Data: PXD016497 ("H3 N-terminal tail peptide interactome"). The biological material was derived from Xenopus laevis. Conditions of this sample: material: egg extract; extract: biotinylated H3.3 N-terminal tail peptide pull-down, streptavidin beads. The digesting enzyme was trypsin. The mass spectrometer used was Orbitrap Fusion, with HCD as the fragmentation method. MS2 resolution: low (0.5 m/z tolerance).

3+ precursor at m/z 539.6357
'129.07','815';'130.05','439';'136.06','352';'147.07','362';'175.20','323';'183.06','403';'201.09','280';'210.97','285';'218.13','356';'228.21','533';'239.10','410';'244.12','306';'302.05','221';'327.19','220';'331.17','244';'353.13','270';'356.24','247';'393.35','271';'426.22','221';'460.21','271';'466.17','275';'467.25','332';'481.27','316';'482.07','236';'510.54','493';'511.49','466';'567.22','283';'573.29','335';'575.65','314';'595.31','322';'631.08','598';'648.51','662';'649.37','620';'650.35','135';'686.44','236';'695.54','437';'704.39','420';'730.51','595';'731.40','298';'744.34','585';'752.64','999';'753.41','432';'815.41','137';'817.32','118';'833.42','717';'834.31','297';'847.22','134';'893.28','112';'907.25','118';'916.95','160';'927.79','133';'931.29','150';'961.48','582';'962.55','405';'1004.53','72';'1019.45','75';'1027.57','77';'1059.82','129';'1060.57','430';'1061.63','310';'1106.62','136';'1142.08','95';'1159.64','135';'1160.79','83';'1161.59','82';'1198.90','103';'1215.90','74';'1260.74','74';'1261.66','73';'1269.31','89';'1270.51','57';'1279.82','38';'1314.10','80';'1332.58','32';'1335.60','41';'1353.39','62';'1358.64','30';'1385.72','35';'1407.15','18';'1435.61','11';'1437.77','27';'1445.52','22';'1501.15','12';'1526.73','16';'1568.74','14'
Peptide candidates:
1) LNETVVKEMLELAK, probability 99%
Formula: C71H125N17O23S; Cleavages seen: 13 of 13; Observed mass: 1615.885 Da; Order not shown by the fragments: none
Matched peaks:
- y1, 147.07
- y2, 218.13
- y3, 331.17
- y4, 460.21
- y5, 573.29
- y6, 704.39
- y6^2+, 353.13
- y7, 833.42
- y8, 961.48
- y8^2+, 481.27
- y9, 1060.57
- y10, 1159.64
- y11, 1260.74
- y11^2+, 631.08
- y12^2+, 695.54
- y13^2+, 752.64
- b2, 228.21
- y1-H2O, 129.07
- y2-NH3, 201.09
- y7-H2O, 815.41
- b9-NH3, 1027.57
- y12-H2O^2+ or y6-H2O, 686.44
- y7 iso1, 834.31
- y8 iso1, 962.55
- y9 iso1, 1061.63
- y10 iso1, 1160.79
- y11 iso1, 1261.66